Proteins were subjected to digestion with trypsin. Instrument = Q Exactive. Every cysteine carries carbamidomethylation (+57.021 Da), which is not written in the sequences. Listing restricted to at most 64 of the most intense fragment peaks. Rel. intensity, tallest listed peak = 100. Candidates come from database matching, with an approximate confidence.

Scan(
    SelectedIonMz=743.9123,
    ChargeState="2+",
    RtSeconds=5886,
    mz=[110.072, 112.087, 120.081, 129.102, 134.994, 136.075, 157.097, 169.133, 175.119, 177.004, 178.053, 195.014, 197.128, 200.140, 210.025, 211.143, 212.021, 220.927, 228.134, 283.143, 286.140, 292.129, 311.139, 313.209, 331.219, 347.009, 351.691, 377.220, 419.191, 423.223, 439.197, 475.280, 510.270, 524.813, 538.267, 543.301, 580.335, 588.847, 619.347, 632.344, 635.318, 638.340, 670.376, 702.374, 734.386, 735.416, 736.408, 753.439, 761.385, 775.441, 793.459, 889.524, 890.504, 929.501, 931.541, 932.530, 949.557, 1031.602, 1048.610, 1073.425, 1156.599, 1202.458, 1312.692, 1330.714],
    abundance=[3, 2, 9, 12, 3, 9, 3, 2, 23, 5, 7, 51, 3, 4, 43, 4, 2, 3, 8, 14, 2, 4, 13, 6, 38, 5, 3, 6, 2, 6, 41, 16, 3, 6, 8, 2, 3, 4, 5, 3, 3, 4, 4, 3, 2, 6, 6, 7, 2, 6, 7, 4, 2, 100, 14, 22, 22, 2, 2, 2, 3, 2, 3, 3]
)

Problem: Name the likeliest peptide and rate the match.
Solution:
1. FYQVPVPLPDRR | firm

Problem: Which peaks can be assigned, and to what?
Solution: 175.119 [y1]; 331.219 [y2]; 543.301 [y4]; 753.439 [y6]; 377.220 [y6²⁺]; 949.557 [y8]; 475.280 [y8²⁺]; 1048.610 [y9]; 524.813 [y9²⁺]; 588.847 [y10²⁺]; 670.376 [y11²⁺]; 311.139 [b2]; 439.197 [b3]; 538.267 [b4]; 635.318 [b5]; 734.386 [b6]; 1156.599 [b10]; 1312.692 [b11]; 313.209 [y2-H2O]; 735.416 [y6-H2O]; 736.408 [y6-NH3]; 931.541 [y8-H2O]; 932.530 [y8-NH3]; 1031.602 [y9-NH3]; 580.335 [y10-NH3²⁺]; 283.143 [a2]; 510.270 [a4]; 169.133 [int(VP-CO)]; 197.128 [int(VP)]; 200.140 [int(QV-CO)]; 211.143 [int(PL)]; 228.134 [int(QV)]; 292.129 [int(YQ)]; 423.223 [int(PLPD)]; 619.347 [int(PVPLPD)]; 112.087 [immonium R-NH3]; 120.081 [immonium F]; 136.075 [immonium Y]